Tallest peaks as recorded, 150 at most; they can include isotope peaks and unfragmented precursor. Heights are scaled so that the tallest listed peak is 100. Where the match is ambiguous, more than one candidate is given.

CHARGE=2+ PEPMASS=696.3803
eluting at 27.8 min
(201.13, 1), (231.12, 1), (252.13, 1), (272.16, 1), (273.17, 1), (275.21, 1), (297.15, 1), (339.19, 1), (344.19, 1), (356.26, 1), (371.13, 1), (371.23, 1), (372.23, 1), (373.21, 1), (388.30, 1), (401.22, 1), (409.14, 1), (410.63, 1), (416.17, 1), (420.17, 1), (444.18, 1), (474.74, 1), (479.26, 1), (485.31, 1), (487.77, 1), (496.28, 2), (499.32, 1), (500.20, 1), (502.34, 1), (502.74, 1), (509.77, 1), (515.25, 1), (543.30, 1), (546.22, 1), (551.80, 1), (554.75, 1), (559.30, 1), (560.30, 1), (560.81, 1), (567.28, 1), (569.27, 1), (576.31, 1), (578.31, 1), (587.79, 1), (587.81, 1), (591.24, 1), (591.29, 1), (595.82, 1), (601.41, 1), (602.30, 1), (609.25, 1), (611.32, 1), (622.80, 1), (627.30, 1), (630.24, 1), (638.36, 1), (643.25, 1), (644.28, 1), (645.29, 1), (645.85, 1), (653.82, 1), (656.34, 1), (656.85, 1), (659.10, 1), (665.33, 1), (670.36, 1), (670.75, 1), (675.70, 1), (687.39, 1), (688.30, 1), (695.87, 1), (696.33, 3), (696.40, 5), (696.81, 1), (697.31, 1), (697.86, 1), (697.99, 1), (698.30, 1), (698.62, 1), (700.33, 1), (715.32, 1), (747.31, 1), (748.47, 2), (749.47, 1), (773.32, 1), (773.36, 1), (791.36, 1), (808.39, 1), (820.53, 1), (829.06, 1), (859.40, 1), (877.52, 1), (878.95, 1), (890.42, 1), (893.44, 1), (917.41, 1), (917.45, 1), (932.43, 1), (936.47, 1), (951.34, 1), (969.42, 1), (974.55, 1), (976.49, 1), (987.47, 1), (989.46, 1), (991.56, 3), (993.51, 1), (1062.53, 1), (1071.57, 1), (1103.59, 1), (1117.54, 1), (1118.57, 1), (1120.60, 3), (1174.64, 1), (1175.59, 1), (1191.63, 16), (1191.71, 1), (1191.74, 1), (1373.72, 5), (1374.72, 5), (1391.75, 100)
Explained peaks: y2 +KK (275.21); y3 +L (388.30); y4 +N (502.34); y5 +V (601.41); y6 +F (748.47); y7 +E (877.52); y8 +N (991.56); y8^2 (496.28); y9 +E (1120.60); y9^2 (560.81); y10 +A (1191.63); y11^2 +V (645.85); b2 +TV (201.13); b3 +A (272.16); b5 +EN (515.25); b6 +E (644.28); b7 +F (791.36); b8 +V (890.42); b10 +NL (1117.54); y4-NH3 (485.31); y8-NH3^2 (487.77); y9-NH3 (1103.59); y9-H2O^2 (551.80); y10-NH3^2 (587.81); b7-H2O (773.36); prec (1391.75); int. AENE (444.18); b6+i (645.29); y6+i (749.47)
ID: TVAENEFVNLKK
ID confidence: near certain, 99%
PTMs: none | Chemical formula: C62H102N16O20 | Monoisotopic mass: 1390.7456 Da | Mass error: +0.3 ppm | Intensity explained: 72% | Order taken from the database: none

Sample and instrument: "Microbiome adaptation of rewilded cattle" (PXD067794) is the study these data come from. Taxon: Bos taurus. Recorded for this sample: material: feces; setting: rewilded free-ranging herd, forest and coastal foraging; extract: microbial cell protein, in-gel tryptic digest. The sample was digested using trypsin. Instrument for these spectra: timsTOF Pro.